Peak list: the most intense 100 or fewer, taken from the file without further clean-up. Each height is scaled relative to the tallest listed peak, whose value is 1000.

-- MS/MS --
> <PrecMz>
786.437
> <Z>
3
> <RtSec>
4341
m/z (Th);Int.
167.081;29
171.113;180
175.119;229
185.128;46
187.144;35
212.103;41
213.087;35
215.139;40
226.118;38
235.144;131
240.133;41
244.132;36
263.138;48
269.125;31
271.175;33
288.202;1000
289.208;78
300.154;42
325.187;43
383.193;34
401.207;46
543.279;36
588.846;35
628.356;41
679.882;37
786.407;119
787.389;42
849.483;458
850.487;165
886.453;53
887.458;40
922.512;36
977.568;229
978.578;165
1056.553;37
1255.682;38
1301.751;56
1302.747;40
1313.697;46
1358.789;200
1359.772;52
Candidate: AVETLDKQ[Deamidated]IGPNIKGYIIDLR
How sure: 0.95
Share of listed intensity explained: 80%
Backbone bonds with an ion: 11 of 20
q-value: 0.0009
Residues the ladder does not order: A1-V2, D6-Q8, P11-I13, G15-D19
Peak identities: 175.119 is y1 | 288.202 is y2 | 849.483 is y7 | 977.568 is y8 | 1301.751 is y11 | 1358.789 is y12 | 679.882 is y12(2+) | 922.512 is y16(2+) | 171.113 is b2 | 300.154 is b3 | 401.207 is b4 | 886.453 is b8 | 1056.553 is b10 | 271.175 is y2-NH3 | 383.193 is b4-H2O | 187.144 is int. TL-CO | 212.103 is int. PN | 215.139 is int. TL | 269.125 is int. GPN | 325.187 is int. PNI | 289.208 is y2 iso1 | 850.487 is y7 iso1 | 887.458 is b8 iso1 | 978.578 is y8 iso1 | 1302.747 is y11 iso1

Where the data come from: The sample was taken from Hyphomicrobium sp. MC8b. Conditions of this sample: strain: MC8b; material: cells; medium: mineral minimal medium; time: exponential phase; genome: PRJEB40967. Protease for the digest: trypsin. What were the spectra measured on? Q Exactive HF.